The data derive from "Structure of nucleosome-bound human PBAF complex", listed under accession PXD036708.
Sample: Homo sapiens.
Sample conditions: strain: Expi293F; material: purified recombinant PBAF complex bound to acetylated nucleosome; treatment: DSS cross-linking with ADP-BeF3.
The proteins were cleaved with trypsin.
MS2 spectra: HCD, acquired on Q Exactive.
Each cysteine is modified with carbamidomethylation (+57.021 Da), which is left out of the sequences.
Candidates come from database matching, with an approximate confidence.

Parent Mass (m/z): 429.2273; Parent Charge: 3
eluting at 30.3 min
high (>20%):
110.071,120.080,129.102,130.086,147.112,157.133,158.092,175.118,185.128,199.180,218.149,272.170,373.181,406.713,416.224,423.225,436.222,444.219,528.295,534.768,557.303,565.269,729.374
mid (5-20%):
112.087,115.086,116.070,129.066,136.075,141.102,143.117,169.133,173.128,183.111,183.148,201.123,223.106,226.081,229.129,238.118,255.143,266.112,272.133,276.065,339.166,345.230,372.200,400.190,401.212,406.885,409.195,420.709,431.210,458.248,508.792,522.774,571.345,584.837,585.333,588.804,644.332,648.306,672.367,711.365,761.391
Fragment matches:
* 147.112 = y1
* 218.149 = y2
* 729.374 = y7
* 272.133 = b2
* 373.181 = b3
* 444.219 = b4
* 557.303 = b5
* 534.768 = b10 2+
* 129.102 = y1-H2O
* 130.086 = y1-NH3
* 201.123 = y2-NH3
* 711.365 = y7-H2O
* 420.709 = b8-H2O 2+
* 416.224 = a4
* 423.225 = parent-H2O 3+
* 112.087 = immonium R-NH3
Assignment: RDTALETALN[-17.0265]AK
Probability: 0.65
Lower-ranked matches: other, probability 0.35
Observed mass: 1284.660 Da